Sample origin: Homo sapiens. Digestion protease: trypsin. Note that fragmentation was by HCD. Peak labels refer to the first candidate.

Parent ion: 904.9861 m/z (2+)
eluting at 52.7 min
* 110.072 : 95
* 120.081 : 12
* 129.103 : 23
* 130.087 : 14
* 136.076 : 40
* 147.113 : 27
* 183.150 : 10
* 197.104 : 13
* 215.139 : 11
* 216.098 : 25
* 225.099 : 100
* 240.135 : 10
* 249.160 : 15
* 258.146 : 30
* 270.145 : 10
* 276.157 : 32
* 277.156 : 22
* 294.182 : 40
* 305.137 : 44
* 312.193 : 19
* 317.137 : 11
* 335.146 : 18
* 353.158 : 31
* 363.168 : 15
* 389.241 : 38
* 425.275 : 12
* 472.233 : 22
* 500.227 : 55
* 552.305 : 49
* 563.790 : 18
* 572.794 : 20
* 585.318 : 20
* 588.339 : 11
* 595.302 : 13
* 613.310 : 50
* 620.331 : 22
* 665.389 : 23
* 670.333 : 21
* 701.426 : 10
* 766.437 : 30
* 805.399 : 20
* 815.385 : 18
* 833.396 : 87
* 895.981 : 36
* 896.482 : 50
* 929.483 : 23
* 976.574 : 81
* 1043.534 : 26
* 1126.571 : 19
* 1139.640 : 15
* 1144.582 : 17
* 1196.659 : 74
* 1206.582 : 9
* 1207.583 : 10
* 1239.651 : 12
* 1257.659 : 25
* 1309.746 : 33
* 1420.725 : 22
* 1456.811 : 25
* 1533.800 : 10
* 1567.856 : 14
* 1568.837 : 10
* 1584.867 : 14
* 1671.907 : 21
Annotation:
147.113  y1
276.157  y2
389.241  y3
552.305  y4
665.389  y5
766.437  y6
976.574  y8
1139.640  y9
1196.659  y10
1309.746  y11
1456.811  y12
1584.867  y13
1671.907  y14
225.099  b2
353.158  b3
500.227  b4
613.310  b5
670.333  b6
833.396  b7
1043.534  b9
1144.582  b10
572.794  b10++
1257.659  b11
1420.725  b12
129.103  y1-H2O
130.087  y1-NH3
258.146  y2-H2O
1567.856  y13-NH3
335.146  b3-H2O
595.302  b5-H2O
815.385  b7-H2O
1126.571  b10-H2O
563.790  b10-H2O++
1239.651  b11-H2O
620.331  b11-H2O++
197.104  a2
472.233  a4
585.318  a5
805.399  a7
895.981  prec-H2O++
215.139  int IT
216.098  int SQ
249.160  int LY-CO
277.156  int LY
294.182  int PIT-H2O
312.193  int PIT
363.168  int SQF
425.275  int PITL
588.339  int PITLY
701.426  int PITLYL
110.072  imm(H)
120.081  imm(F)
136.076  imm(Y)
896.482  prec-H2O++ iso1
Potential peptides:
#1 HSQFLGYPITLYLEK (prob. 50%)
#2 HSQFIGYPITLYLEK (prob. 50%)
Neutral mass: 1807.958 Da